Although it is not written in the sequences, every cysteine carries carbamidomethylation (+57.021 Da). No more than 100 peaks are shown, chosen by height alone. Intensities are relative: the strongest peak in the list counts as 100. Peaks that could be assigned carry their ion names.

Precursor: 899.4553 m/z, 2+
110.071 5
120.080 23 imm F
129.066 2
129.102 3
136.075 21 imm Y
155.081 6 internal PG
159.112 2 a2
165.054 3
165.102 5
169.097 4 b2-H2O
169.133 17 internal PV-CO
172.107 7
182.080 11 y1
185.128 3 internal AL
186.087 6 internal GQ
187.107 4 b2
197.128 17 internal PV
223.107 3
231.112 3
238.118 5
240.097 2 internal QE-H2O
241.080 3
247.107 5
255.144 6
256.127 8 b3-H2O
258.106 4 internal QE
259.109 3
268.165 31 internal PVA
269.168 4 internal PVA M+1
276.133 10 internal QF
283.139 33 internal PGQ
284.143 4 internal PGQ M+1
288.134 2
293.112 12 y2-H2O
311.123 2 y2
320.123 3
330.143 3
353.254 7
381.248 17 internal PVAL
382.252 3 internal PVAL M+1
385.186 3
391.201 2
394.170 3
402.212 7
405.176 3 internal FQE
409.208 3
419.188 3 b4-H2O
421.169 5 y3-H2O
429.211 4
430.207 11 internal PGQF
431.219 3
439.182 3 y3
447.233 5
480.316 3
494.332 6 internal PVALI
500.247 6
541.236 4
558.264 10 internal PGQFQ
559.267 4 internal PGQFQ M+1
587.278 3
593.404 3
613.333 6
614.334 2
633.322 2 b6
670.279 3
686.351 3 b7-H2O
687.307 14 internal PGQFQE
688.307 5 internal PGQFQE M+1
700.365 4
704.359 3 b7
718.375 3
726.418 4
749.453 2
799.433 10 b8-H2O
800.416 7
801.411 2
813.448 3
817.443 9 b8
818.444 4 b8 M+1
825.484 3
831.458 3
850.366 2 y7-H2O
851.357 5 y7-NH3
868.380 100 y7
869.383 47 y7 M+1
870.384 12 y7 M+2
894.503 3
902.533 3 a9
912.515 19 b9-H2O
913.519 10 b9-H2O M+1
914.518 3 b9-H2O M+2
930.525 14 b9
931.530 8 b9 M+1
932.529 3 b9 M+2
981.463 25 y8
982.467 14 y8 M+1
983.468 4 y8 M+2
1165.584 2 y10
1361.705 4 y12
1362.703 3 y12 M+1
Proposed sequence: VSSYPVALIPGQFQEY - 0.99
Mods: none; Monoisotopic mass: 1796.8985 Da; Mass error: -1.4 ppm; Intensity explained: 79%; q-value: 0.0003; From protein: PHD finger protein 10 (PHF10, Q8WUB8); Residues: 250-265; Taxon: Homo sapiens; Observed mass: 1796.896 Da; Peptide ends: one end was not made by the enzyme

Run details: Sample: Homo sapiens. Structural study of the recombinant 13-subunit human PBAF chromatin remodeling complex bound to an in vitro acetylated nucleosome in the ADP-BeF3 state. Cross-linking mass spectrometry of the PBAF-nucleosome complex supported cryo-EM model building; the three runs are repeat injections of one cross-linked sample. Sample conditions: strain: Expi293F; material: purified recombinant PBAF complex bound to acetylated nucleosome; treatment: DSS cross-linking with ADP-BeF3. The digesting enzyme was trypsin. Measured on Q Exactive (HCD).